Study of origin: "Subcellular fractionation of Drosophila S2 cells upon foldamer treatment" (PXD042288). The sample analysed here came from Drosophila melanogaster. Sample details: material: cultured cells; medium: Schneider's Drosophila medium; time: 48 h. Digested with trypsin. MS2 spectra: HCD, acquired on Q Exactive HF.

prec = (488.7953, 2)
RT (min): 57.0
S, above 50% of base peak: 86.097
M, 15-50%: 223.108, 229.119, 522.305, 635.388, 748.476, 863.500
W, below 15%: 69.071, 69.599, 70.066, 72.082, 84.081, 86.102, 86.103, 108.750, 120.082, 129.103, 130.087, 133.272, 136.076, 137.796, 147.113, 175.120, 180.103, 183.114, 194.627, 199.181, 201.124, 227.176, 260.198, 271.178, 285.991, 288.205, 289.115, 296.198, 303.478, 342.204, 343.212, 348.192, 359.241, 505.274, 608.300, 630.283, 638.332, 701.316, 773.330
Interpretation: IDILYALR
Assignment confidence: confident, 99%
Modifications: none
Elemental formula: C46H77N11O12
Monoisotopic mass: 975.5753 Da
Error: +0.7 ppm
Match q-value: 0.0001
Order not fixed by the main ion series: none
Marked peaks: {"immonium L/I": 86.10, "y4": 522.31, "y5": 635.39, "y6": 748.48, "b2": 229.12, "y7": 863.50, "a2": 201.12, "b3": 342.20, "y1": 175.12, "y3": 359.24, "immonium Y": 136.08, "int IL-CO": 199.18, "int IL": 227.18, "y4-NH3": 505.27, "y2-NH3": 271.18, "int LYA": 348.19, "y2": 288.21}